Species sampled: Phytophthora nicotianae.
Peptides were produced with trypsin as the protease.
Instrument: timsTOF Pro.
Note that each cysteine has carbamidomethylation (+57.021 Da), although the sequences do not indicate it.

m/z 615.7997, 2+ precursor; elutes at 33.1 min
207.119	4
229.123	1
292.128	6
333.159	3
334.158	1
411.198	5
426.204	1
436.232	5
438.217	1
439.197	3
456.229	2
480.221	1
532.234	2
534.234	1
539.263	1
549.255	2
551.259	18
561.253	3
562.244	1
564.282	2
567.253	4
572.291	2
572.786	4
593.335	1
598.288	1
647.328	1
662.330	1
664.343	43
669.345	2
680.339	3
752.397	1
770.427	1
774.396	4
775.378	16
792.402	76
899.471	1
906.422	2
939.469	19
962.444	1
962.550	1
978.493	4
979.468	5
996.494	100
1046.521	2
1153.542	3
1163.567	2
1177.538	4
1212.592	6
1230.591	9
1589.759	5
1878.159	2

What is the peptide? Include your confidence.
SFGFQLDNFR
Conf.: very strong

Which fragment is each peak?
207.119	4 unassigned
229.123	1 unassigned
292.128	6 b3
333.159	3 int GFQ
334.158	1 unassigned
411.198	5 unassigned
426.204	1 unassigned
436.232	5 y3
438.217	1 unassigned
439.197	3 b4
456.229	2 unassigned
480.221	1 unassigned
532.234	2 unassigned
534.234	1 y4-NH3
539.263	1 a5
549.255	2 unassigned
551.259	18 y4
561.253	3 unassigned
562.244	1 unassigned
564.282	2 unassigned
567.253	4 b5
572.291	2 y9^2
572.786	4 unassigned
593.335	1 unassigned
598.288	1 unassigned
647.328	1 unassigned
662.330	1 b6-H2O
664.343	43 y5
669.345	2 unassigned
680.339	3 b6
752.397	1 unassigned
770.427	1 unassigned
774.396	4 y6-H2O
775.378	16 y6-NH3
792.402	76 y6
899.471	1 unassigned
906.422	2 unassigned
939.469	19 y7
962.444	1 unassigned
962.550	1 unassigned
978.493	4 y8-H2O
979.468	5 y8-NH3
996.494	100 y8
1046.521	2 unassigned
1153.542	3 unassigned
1163.567	2 unassigned
1177.538	4 unassigned
1212.592	6 unassigned
1230.591	9 precursor
1589.759	5 unassigned
1878.159	2 unassigned

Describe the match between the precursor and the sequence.
The error is +1.6 ppm, given a calculated m/z of 615.7987.

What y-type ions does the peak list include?
y3, y4, y5, y6, y7, y8 and y9.